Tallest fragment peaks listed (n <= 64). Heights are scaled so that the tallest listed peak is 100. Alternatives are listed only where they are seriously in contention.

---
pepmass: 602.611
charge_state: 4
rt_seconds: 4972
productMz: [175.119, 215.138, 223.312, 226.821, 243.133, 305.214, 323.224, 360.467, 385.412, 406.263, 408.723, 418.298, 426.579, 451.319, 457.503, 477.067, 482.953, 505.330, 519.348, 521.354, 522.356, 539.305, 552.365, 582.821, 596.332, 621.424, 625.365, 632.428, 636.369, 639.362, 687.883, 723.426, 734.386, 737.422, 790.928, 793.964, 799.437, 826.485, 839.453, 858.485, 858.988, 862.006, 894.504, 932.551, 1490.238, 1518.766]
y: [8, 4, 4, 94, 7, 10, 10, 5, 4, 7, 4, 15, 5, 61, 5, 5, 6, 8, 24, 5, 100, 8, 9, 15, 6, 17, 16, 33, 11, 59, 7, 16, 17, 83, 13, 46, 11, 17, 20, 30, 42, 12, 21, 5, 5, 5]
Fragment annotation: y1 (451.319), y2 (522.356), y3 (621.424), b1 (418.298), b2 (505.330), b7(2+) (582.821), b8(2+) (639.362), b9(2+) (687.883), b10(2+) (737.422), b11(2+) (793.964), b12(2+) (858.485), int LE-28 (215.138), int LE (243.133), whole tag (305.214), b12(2+) iso1 (858.988)
Sequences that fit:
- [+304.2071]-ISNIREM[+15.9949]LPVLEAVAK[+304.2071]: 0.99
Mods: a TMTpro tag on the N-terminus, oxidation on M7 and a TMTpro tag on K16 | Explained intensity: 55% | Backbone bonds with an ion: 11 of 15 | Neutral mass: 2406.415 Da | Residues the ladder does not order: N3-M7

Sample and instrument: Digestion was done with trypsin. Instrument | Orbitrap Fusion Lumos.